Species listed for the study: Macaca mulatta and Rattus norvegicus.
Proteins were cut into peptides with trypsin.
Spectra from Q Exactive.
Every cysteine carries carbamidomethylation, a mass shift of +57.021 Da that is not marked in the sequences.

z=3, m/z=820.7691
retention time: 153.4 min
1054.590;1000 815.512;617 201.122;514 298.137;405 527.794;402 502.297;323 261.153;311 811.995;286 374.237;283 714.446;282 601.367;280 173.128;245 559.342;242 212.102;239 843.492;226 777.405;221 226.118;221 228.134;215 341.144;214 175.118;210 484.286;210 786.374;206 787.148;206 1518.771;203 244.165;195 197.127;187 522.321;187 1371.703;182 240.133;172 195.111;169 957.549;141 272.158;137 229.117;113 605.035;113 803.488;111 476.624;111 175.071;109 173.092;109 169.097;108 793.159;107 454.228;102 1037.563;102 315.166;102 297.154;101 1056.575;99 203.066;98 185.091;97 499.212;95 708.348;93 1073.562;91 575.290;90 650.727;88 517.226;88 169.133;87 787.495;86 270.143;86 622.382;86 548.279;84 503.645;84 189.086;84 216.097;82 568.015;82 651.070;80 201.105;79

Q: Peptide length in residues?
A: The peptide has 22 residues.

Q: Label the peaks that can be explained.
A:
mz,ion
261.153,y2 +NK
374.237,y3 +L
502.297,y4 +Q
601.367,y5 +V
714.446,y6 +L
843.492,y7 +E
957.549,y8 +N
1054.590,y9 +P
527.794,y9^2+
1371.703,y12 +DTT
1518.771,y13 +F
203.066,b2 +DS
517.226,b5 +LNS
484.286,y4-18
1037.563,y9-17
298.137,b3-18
499.212,b5-18
175.071,a2
272.158,internal SIA
297.154,internal SLN-18
315.166,internal SLN
341.144,internal PNE
454.228,internal PNEL

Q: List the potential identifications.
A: DSLNSIALKFDTTPNELVQLNK (secure)

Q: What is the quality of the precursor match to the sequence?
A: Since the calculated m/z is 820.7709, the error works out to -2.2 ppm.

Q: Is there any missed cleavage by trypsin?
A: Missed sites: 1, after K9.